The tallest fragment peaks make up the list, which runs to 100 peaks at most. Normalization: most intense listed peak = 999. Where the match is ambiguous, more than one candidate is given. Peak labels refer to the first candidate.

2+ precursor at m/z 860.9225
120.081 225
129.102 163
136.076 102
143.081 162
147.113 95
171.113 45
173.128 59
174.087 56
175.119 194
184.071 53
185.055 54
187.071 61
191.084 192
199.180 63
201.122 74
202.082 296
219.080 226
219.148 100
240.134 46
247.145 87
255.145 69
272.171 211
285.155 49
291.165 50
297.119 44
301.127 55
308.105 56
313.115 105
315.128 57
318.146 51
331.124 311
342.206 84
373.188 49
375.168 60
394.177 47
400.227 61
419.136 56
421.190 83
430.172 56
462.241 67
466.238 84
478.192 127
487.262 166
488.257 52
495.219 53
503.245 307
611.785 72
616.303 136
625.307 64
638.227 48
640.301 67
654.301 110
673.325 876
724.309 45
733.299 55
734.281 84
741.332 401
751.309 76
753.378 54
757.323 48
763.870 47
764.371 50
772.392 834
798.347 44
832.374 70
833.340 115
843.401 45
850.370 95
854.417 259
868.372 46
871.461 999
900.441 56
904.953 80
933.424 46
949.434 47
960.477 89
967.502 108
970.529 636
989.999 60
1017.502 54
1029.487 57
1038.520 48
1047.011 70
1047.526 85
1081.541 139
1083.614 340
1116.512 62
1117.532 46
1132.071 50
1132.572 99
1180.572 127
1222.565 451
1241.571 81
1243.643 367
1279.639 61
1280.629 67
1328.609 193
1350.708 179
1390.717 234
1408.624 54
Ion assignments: y8 871.461, y6 673.325, y7 772.392, y9 970.529, y11 1243.643, y10 1083.614, b3 331.124, b2 202.082, y12 1390.717, imm F 120.081, y2 272.171, y1 175.119, y4 487.262, y5 616.303, b4 478.192, b7-NH3 833.340, b3-H2O 313.115, b7 850.370, b6-NH3 734.281, internal FC[Carbamidomethyl]L 421.190, b6 751.309, y2-NH3 255.145, y3 400.227, internal GE 187.071, internal FC[Carbamidomethyl] 308.105, a2 174.087, b6-H2O 733.299, b2-NH3 185.055, b2-H2O 184.071, internal C[Carbamidomethyl]LV 373.188, b5 638.227, b8 949.434
Ranking: {"NSEFC[Carbamidomethyl]LVVVGESQPR": "very strong"}
Modifications: carbamidomethylation on C5; Chemical formula: C73H117N21O25S; Calculated mass: 1719.8250 Da; Precursor mass error: +3.2 ppm; Explained intensity: 53%; Bonds covered: 13 of 14; Protein match: Uncharacterized protein (A0A7M7IP25); Position in protein: 374-388; Species: Nasonia vitripennis; Precursor neutral mass: 1719.830 Da; Order taken from the database: N1-S2
Looks chimeric with: VFM[Oxidation]SC[Carbamidomethyl]NLISGMYQR, charge 2, m/z 861.39; its peaks: b2 247.145, b3 394.177, y3 466.238, y5 654.301, y6 741.332, y7 854.417, b7 868.372, y8 967.502, y9 1081.541, y10 1241.571, y11 1328.609

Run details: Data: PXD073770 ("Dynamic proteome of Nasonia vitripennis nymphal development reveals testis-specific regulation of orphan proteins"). This sample is of Nasonia vitripennis origin. Digestion enzyme: trypsin. The spectra were recorded on Q Exactive HF.